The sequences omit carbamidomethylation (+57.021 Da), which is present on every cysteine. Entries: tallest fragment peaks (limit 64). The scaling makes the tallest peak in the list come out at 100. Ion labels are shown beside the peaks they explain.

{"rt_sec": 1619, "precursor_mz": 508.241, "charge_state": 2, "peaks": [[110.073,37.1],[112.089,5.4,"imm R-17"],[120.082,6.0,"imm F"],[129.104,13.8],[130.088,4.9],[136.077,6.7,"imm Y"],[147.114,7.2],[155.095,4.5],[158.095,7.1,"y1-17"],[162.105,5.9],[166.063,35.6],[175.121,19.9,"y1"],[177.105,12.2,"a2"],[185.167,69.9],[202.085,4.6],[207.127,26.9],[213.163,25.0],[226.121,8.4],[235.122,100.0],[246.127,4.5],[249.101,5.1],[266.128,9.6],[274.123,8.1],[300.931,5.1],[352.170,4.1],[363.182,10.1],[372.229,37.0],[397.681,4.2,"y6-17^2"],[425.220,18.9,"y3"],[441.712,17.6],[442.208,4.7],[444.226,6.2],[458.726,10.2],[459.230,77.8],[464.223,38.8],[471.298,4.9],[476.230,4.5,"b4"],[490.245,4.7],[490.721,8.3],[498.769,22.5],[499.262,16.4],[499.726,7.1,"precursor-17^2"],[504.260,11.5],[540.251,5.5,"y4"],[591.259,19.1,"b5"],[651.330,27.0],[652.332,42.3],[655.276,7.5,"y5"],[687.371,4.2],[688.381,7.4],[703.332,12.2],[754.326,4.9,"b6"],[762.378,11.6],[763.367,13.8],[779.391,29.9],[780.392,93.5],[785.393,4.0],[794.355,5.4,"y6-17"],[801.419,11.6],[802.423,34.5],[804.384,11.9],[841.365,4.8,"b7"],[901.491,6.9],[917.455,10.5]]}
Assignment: GFRDDYSR [90%]
Mods: none; Chemical formula: C43H62N14O15; Monoisotopic mass: 1014.4519 Da; Share of listed intensity explained: 13%; Bonds covered: 5 of 7; Source protein: Ribosome biogenesis GTPase A (ylqF, A0A2R8A0Z3); Residues: 248-255; Taxon: Carnobacterium divergens; Neutral mass: 1014.467 Da; Residues the ladder does not order: G1-R3

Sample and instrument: The sample: material: bacterial cells; medium: meat simulation medium; time: exponential growth phase. Digestion protease: trypsin. Acquired on Q Exactive HF-X with HCD.